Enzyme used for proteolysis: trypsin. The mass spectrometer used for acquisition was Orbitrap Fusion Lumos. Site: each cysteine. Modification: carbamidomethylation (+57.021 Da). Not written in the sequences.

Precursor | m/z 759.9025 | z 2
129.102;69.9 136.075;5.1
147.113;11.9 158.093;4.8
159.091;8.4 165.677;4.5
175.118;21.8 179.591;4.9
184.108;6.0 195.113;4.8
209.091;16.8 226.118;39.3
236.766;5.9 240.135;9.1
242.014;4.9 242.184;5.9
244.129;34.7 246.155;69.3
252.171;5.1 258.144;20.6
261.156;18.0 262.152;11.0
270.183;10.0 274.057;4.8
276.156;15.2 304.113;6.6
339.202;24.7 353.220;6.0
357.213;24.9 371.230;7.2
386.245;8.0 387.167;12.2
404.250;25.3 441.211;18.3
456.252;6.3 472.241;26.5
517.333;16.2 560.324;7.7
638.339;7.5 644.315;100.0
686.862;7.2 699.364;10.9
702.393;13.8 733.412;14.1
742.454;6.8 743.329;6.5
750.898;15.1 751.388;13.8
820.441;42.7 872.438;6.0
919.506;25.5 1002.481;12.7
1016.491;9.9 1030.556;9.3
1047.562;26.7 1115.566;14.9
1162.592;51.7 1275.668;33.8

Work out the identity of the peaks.
147.113 = y1 +K, 276.156 = y2 +E, 404.250 = y3 +K, 517.333 = y4 +I, 733.412 = y6 +SE, 820.441 = y7 +S, 919.506 = y8 +V, 1047.562 = y9 +Q, 1162.592 = y10 +D, 1275.668 = y11 +L, 638.339 = y11^2, 702.393 = y12^2 +K, 244.129 = b2 +DK, 357.213 = b3 +L, 472.241 = b4 +D, 699.364 = b6 +QV, 1002.481 = b9 +SSE, 1115.566 = b10 +I, 686.862 = b12^2 +KE, 129.102 = y1-H2O, 258.144 = y2-H2O, 386.245 = y3-H2O, 1030.556 = y9-NH3, 226.118 = b2-H2O, 339.202 = b3-H2O, 750.898 = precursor-H2O^2, 751.388 = precursor-NH3^2, 242.184 = int KL, 304.113 = int SSE, 353.220 = int EIK-H2O, 371.230 = int EIK

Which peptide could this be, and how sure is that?
DKLDQVSSEIKEK
Conf.: 99%
Lower-ranked matches: -

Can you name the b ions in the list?
b2, b3, b4, b6, b9, b10 and b12.